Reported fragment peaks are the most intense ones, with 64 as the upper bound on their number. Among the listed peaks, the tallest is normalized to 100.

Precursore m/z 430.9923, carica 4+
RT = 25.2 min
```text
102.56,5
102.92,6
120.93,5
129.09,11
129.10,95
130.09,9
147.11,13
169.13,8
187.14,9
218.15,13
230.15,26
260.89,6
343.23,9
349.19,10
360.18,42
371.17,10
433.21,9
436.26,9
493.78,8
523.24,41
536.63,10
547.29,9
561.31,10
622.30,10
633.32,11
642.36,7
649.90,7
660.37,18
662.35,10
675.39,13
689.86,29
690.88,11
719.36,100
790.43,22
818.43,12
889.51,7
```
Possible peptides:
  LTKLGFDKVPVC[Propionamide]MAK | fairly confident
Error: -0.9 ppm | Matched intensity: 73% | Protein: Formate--tetrahydrofolate ligase (fhs, A0A4P9C900) | Protein positions: 477-491 | Protein's organism: Eubacterium maltosivorans | Observed mass: 1719.940 Da | Order not fixed by the main ion series: T2-K3, G5-K8
Explained peaks: 147.11 = y1 +K, 218.15 = y2 +A, 349.19 = y3 +M, 523.24 = y4 +C[Propionamide], 622.30 = y5 +V, 719.36 = y6 +P, 360.18 = y6^2, 818.43 = y7 +V, 633.32 = y11^2, 689.86 = y12^2 +L, 536.63 = y14^3 +TK, 343.23 = b3 +LTK, 129.10 = y1-18, 130.09 = y1-17, 187.14 = a2, 230.15 = int(TK), 371.17 = int(PVC[Propionamide]), 433.21 = int(LGFD)

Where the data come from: The analysed material came from Eubacterium maltosivorans. The sample: material: cells; medium: basal medium with 2.5 g/L peptone and 2.5 g/L yeast extract; treatment: betaine; dose: 20 mM; time: late exponential phase. Digestion: trypsin. The instrument in this experiment was Orbitrap Exploris 480; ions were fragmented by HCD.